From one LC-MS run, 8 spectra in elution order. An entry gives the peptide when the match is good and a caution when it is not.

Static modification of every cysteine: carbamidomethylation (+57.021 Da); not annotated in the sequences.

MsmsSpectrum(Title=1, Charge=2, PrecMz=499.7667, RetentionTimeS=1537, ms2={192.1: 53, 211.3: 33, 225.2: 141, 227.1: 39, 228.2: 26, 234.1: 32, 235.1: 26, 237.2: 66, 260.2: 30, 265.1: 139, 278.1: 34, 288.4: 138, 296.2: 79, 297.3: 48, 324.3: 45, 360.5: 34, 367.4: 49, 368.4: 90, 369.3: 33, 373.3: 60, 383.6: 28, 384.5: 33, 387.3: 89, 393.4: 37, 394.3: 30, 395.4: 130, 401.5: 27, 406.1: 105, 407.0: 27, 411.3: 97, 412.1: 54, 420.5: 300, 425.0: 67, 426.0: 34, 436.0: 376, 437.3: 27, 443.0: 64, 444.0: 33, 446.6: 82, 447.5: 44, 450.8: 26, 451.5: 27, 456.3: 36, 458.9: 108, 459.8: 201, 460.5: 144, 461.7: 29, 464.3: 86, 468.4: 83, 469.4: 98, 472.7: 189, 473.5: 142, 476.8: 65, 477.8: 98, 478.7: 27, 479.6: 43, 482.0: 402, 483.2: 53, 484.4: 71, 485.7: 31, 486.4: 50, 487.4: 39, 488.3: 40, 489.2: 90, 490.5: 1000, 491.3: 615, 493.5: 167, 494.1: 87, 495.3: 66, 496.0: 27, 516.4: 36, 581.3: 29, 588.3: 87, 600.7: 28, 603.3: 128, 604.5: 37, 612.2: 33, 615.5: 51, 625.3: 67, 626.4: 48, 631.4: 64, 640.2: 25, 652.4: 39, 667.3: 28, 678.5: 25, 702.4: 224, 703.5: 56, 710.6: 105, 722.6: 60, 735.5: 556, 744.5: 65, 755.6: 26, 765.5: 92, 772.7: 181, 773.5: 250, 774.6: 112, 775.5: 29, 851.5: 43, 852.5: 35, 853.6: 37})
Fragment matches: 288.4: y2 +LR | 516.4: y4 +DI | 631.4: y5 +D | 702.4: y6 +A | 773.5: y7 +A | 387.3: y7 2+ | 436.0: y8 2+ +P | 464.3: y9 2+ +G | 368.4: b5 | 490.5: precursor-H2O 2+ | 703.5: y6 13C | 774.6: y7 13C
Sequence: AGPAADDILR
Estimated confidence: fairly high, 90%

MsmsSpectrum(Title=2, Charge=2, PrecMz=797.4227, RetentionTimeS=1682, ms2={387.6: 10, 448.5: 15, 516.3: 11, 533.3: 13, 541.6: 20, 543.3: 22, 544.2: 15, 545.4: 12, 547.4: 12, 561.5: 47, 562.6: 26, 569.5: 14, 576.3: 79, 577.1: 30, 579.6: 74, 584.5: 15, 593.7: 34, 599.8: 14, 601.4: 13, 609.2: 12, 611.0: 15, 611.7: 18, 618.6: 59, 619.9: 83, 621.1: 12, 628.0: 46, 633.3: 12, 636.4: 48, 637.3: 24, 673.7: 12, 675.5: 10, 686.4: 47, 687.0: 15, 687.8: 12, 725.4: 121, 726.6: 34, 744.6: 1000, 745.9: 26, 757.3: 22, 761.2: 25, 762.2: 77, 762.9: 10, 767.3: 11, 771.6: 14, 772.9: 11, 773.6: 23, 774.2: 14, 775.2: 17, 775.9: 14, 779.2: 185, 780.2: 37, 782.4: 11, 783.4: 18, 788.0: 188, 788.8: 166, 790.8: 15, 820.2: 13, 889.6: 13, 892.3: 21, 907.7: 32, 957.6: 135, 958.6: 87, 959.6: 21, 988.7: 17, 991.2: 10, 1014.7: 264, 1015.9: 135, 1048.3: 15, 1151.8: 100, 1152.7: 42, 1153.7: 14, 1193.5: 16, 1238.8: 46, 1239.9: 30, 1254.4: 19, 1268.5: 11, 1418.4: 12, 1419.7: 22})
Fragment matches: 686.4: y6 | 773.6: y7 +S | 957.6: y9 +PS | 1014.7: y10 +G | 1151.8: y11 +H | 1238.8: y12 +S | 619.9: y12 2+ | 725.4: y14 2+ +PI | 579.6: b6 | 636.4: b7 +G | 907.7: b10 +PSS | 744.6: y15-H2O 2+ | 561.5: b6-H2O | 788.0: precursor-H2O 2+ | 637.3: b7 13C | 958.6: y9 13C | 1015.9: y10 13C | 1152.7: y11 13C | 1239.9: y12 13C
Sequence: SGPISHGPSSPSTLLR via the M+1 peak
Estimated confidence: high, 99%

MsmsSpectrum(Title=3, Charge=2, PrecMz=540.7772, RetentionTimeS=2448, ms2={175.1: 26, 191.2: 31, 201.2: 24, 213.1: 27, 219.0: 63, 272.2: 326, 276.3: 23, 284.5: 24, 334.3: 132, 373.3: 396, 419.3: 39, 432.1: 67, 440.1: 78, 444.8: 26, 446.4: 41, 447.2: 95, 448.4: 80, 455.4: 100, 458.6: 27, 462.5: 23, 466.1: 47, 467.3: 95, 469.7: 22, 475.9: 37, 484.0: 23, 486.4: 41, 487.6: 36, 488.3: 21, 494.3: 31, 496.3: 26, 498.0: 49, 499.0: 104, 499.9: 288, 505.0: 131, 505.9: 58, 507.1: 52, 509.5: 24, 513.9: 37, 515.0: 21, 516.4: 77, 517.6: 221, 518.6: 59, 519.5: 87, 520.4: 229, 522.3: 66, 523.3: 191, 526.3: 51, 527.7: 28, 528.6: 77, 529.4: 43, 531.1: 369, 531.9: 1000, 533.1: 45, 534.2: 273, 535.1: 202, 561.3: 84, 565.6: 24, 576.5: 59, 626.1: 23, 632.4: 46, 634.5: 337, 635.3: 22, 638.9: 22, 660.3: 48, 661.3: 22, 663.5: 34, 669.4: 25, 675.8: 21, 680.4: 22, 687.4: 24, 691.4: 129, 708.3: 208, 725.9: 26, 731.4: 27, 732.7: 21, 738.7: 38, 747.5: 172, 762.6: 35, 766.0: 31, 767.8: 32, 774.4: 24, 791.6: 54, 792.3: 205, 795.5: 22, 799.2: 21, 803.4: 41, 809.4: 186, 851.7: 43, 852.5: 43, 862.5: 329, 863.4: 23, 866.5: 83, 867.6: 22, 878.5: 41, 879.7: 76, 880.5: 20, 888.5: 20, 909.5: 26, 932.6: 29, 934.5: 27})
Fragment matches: 175.1: y1 +R | 272.2: y2 +P | 373.3: y3 +T | 520.4: y4 +F | 634.5: y5 +N | 747.5: y6 +L | 862.5: y7 +D | 334.3: b3 +AFD | 447.2: b4 +L | 561.3: b5 +N | 708.3: b6 +F | 809.4: b7 +T | 201.2: b2-H2O | 691.4: b6-NH3 | 792.3: b7-NH3 | 888.5: b8-H2O | 191.2: a2 | 531.9: precursor-H2O 2+ | 635.3: y5 13C | 863.4: y7 13C
Sequence: AFDLNFTPR
Estimated confidence: high, 99%

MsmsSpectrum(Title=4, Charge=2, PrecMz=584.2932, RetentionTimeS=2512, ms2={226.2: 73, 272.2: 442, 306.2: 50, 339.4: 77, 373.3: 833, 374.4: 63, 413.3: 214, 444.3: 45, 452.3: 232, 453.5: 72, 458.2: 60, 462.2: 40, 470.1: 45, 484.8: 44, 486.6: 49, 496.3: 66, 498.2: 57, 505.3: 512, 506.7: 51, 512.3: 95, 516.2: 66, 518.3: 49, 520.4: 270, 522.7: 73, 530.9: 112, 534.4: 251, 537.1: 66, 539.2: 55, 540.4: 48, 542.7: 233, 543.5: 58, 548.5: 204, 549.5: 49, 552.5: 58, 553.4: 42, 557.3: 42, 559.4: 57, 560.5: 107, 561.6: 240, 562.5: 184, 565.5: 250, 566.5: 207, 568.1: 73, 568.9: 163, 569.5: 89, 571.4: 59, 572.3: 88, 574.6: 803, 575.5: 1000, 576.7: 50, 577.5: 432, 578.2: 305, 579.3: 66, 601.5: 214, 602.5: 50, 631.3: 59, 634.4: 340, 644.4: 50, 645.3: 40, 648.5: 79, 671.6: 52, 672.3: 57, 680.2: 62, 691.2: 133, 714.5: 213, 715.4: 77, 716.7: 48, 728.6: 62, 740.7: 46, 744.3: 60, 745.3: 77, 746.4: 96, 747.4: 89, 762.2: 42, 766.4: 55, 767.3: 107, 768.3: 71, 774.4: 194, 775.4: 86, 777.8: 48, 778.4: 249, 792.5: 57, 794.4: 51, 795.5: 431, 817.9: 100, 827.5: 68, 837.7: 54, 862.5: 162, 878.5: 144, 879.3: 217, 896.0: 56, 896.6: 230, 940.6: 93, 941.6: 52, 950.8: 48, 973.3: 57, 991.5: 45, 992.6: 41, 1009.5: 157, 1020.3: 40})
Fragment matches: 272.2: y2 +PR | 373.3: y3 +T | 520.4: y4 +F | 634.4: y5 +N | 862.5: y7 +DL | 1009.5: y8 +F | 505.3: y8 2+ | 306.2: b3 +SAF | 534.4: b5 +DL | 648.5: b6 +N | 795.5: b7 +F | 896.6: b8 +T | 778.4: b7-NH3 | 878.5: b8-H2O | 575.5: precursor-H2O 2+
Sequence: SAFDLNFTPR
Estimated confidence: high, 99%

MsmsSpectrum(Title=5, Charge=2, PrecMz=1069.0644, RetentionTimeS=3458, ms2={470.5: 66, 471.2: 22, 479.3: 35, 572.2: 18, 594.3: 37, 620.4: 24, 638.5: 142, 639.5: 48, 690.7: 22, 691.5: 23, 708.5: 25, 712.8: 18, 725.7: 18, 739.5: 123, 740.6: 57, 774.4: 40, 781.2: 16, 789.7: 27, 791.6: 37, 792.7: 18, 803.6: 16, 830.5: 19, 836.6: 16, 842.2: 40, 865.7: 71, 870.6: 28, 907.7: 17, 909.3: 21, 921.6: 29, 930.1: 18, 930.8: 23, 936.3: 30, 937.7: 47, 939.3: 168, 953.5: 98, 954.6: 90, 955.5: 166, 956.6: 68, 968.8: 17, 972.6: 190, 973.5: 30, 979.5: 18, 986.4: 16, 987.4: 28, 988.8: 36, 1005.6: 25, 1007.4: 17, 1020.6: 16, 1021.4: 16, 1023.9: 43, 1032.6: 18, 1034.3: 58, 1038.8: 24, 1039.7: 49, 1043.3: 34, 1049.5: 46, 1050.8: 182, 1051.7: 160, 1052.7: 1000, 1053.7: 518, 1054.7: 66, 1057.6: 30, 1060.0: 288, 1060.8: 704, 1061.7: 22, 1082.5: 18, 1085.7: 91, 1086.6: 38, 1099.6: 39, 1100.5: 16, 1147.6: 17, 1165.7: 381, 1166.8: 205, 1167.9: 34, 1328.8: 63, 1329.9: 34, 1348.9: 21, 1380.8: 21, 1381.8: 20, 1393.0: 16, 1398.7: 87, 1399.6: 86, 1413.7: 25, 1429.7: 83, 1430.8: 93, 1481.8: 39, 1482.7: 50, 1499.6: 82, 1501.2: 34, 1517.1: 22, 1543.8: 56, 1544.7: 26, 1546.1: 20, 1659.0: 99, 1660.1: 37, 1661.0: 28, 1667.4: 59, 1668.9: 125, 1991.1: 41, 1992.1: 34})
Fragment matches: 470.5: y4 | 638.5: y6 +PA | 739.5: y7 +T | 1052.7: y10 +PSE | 1165.7: y11 +L | 1328.8: y12 +Y | 1429.7: y13 +T | 1543.8: y14 +N | 1659.0: y15 +N[Deamidated] | 865.7: y16 2+ +A | 939.3: y17 2+ +F | 479.3: b4 | 594.3: b5 +N[Deamidated] | 708.5: b6 +N | 972.6: b8 +TY | 1085.7: b9 +L | 1398.7: b12 +PSE | 1499.6: b13 +T | 1991.1: b18 | 620.4: y6-H2O | 937.7: y9-H2O | 691.5: b6-NH3 | 791.6: b7-H2O | 1380.8: b12-H2O | 1481.8: b13-H2O | 1482.7: b13-NH3 | 1057.6: a9 | 955.5: y9 or b8-NH3 | 1060.0: precursor-H2O 2+ | 639.5: y6 13C | 740.6: y7 13C | 792.7: b7-H2O 13C | 973.5: b8 13C | 1053.7: y10 13C | 1086.6: b9 13C | 1166.8: y11 13C | 1329.9: y12 13C | 1381.8: b12-H2O 13C | 1399.6: b12 13C | 1430.8: y13 13C | 1544.7: y14 13C | 1660.1: y15 13C | 1992.1: b18 13C
Sequence: IFFAN[Deamidated]NTYLPSETPAPLLK
Estimated confidence: fairly high, 90%
Other candidates: IFFANN[Deamidated]TYLPSETPAPLLK (very low, 5%)

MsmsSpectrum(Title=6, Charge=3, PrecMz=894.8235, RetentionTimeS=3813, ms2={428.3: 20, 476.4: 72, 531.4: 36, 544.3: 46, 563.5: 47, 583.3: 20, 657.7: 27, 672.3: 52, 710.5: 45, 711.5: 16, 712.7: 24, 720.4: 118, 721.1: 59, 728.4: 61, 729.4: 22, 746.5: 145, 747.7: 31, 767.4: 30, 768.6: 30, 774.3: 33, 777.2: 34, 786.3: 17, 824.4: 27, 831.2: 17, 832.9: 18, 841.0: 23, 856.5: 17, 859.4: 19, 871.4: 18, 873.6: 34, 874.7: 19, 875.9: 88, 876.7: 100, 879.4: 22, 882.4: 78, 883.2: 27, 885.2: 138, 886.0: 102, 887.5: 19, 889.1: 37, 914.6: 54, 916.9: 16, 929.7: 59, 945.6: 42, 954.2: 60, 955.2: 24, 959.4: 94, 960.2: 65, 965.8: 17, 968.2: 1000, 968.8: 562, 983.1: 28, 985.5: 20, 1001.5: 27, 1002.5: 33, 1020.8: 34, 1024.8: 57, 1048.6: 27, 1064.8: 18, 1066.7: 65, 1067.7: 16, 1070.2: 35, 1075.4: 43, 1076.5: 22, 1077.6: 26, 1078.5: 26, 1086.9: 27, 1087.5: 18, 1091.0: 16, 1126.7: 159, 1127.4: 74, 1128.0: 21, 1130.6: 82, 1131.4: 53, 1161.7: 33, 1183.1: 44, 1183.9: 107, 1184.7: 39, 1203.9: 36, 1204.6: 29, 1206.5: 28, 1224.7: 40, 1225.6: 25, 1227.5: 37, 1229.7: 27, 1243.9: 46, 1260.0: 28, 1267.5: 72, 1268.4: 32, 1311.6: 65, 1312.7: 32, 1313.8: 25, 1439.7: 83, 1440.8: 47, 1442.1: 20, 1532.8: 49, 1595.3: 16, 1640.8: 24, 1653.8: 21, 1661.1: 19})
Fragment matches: 531.4: y4 | 774.3: y6 +GW | 1001.5: y8 +NL | 1229.7: y10 +EV | 968.2: y17 2+ | 1024.8: y18 2+ +I | 1183.9: y21 2+ +FAT | 746.5: b7 | 1224.7: b12 | 1439.7: y12-NH3 | 728.4: b7-H2O | 1130.6: b21-H2O 2+ | 720.4: y12-NH3 2+ or y12-H2O 2+ | 959.4: y17-H2O 2+ or y17-NH3 2+ | 729.4: b7-H2O 13C | 747.7: b7 13C | 1225.6: b12 13C | 1440.8: y12-NH3 13C
Sequence: LLSFATIPPAVNQVEVNLGWQQQK via the M+2 peak
Estimated confidence: medium, 70%
Other candidates: LLSFATIPPAVNQVEVN[Deamidated]LGWQQQK via the M+1 peak (very low, 10%); LLSFATIPPAVNQ[Deamidated]VEVNLGWQQQK via the M+1 peak (very low, 10%); LLSFATIPPAVN[Deamidated]QVEVNLGWQQQK via the M+1 peak (very low, 5%)

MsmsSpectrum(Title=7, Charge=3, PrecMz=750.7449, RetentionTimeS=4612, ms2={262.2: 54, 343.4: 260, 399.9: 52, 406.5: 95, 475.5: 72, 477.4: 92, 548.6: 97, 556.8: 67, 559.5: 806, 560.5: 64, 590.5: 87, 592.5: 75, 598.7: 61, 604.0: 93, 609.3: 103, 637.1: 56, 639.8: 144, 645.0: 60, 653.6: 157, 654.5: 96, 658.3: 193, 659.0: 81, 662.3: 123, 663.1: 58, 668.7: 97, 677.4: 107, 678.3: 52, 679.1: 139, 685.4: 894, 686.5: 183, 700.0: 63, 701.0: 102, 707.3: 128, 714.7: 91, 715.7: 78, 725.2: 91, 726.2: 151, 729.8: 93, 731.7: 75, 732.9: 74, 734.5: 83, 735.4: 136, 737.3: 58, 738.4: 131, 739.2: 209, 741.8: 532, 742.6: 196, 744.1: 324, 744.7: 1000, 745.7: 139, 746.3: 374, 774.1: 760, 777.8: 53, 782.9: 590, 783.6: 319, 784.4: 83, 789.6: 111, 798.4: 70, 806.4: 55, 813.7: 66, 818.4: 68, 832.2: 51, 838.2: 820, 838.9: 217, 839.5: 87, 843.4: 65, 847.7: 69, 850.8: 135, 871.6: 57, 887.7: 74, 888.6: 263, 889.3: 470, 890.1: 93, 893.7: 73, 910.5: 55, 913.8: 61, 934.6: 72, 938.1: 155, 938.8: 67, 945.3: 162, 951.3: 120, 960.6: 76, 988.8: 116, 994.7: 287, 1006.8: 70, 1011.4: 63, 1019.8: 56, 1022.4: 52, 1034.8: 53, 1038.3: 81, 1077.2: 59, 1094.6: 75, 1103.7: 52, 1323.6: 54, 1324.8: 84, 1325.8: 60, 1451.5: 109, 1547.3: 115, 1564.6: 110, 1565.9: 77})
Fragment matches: 262.2: y2 +SR | 685.4: y6 | 343.4: y6 2+ | 798.4: y7 +L | 399.9: y7 2+ | 658.3: y12 2+ | 714.7: y13 2+ +L | 934.6: b8 | 1564.6: b14 | 782.9: b14 2+ | 945.3: b17 2+ +PLN | 994.7: b18 2+ +V | 1038.3: b19 2+ +S | 734.5: y14-H2O 2+ | 746.3: b6-H2O | 774.1: b14-H2O 2+ | 609.3: y11 2+ or b11-H2O 2+ | 744.7: precursor-H2O 3+ | 686.5: y6 13C
Sequence: YLNFLLGLVDSDTLPLNVSR via the M+1 peak
Estimated confidence: fairly high, 85%

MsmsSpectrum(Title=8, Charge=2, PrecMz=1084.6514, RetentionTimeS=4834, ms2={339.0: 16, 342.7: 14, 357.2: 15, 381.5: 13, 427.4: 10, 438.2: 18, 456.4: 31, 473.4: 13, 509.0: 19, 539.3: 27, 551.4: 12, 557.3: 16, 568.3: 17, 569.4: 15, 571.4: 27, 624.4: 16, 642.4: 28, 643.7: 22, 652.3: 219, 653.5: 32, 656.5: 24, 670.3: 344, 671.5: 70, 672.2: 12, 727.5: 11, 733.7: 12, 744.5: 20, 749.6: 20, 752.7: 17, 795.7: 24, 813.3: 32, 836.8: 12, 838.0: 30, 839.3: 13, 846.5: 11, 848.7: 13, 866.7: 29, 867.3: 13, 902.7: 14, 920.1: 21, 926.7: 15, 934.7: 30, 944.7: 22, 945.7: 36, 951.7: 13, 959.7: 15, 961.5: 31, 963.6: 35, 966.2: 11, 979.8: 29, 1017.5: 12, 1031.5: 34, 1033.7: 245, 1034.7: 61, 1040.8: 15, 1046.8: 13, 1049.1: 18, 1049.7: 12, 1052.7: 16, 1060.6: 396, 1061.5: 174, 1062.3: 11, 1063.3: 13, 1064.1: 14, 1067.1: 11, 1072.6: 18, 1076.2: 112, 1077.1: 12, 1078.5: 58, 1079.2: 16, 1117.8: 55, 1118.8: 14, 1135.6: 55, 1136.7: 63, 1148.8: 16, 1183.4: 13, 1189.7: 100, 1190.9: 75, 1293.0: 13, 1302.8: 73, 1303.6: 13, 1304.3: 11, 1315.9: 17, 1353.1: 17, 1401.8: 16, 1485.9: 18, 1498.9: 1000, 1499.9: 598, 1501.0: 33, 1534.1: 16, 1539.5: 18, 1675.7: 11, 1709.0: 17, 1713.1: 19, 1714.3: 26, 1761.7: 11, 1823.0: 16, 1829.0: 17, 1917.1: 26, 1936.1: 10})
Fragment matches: 1033.7: y9 | 1189.7: y11 +VG | 1302.8: y12 +L | 1498.9: y14 +PV | 456.4: b5 | 670.3: b7 +TI | 866.7: b9 +PV | 979.8: b10 +L | 1078.5: b11 +V | 1135.6: b12 +G | 539.3: b6-H2O | 652.3: b7-H2O | 961.5: b10-H2O | 1060.6: b11-H2O | 1117.8: b12-H2O | 1917.1: b19-H2O | 642.4: a7 | 653.5: b7-H2O 13C | 1034.7: y9 13C | 1061.5: b11-H2O 13C | 1118.8: b12-H2O 13C | 1190.9: y11 13C | 1303.6: y12 13C | 1499.9: y14 13C
Sequence: ALGVDTIPVLVGPVTYLLLSK
Estimated confidence: high, 99%

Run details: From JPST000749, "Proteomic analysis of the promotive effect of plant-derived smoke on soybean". Experimental condition: organism: Glycine max (soybean). Enzymatic digestion was performed using trypsin. Spectrometer: LTQ Orbitrap. Fragment masses are of low resolution, good to about 0.5 m/z.